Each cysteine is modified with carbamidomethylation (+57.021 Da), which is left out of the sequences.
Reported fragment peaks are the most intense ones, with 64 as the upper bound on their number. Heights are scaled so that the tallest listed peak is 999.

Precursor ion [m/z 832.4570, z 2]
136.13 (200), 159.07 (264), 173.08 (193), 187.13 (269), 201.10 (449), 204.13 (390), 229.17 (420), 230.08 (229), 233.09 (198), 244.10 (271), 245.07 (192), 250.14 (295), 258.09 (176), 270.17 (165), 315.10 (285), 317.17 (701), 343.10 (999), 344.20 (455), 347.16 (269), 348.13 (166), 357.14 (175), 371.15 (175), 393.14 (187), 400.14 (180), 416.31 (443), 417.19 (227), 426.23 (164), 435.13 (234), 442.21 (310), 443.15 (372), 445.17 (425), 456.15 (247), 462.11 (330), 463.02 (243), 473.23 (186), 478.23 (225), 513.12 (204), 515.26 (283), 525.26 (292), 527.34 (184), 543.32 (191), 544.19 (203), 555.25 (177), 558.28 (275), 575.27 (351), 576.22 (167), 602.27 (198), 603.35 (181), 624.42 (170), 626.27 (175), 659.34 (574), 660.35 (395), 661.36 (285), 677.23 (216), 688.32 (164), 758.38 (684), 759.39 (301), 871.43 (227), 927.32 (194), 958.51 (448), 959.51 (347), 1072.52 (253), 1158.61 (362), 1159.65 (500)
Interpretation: IDNYSISIVGWVLGK
Estimated confidence: near certain
Elemental formula: C78H122N18O22
Calculated mass: 1662.8981 Da
Mass error: +0.8 ppm
Cleavages seen: 11 of 14
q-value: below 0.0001
Source protein: Sulfotransferase (Tery_1481, Q115Q4)
Taxon: Trichodesmium erythraeum
Neutral mass: 1662.899 Da
Fragment annotation: immonium Y at 136.13, immonium W at 159.07, y2-NH3 at 187.13, a2 at 201.10, y2 at 204.13, b2 at 229.17, a3 at 315.10, y3 at 317.17, b3 at 343.10, y4 at 416.31, a4 at 478.23, b5-H2O at 575.27, y5 at 602.27, y6 at 659.34, b6-H2O at 688.32, y7 at 758.38, y7 13C at 759.39, y8 at 871.43, y9 at 958.51, y9 13C at 959.51, y11 at 1158.61

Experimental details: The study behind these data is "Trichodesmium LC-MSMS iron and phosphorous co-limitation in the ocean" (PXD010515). This one is from Trichodesmium erythraeum IMS101. Recorded for this sample: strain: IMS101. Cleavage enzyme: trypsin. The instrument used was Orbitrap Fusion. Fragment tolerance: 0.5 m/z.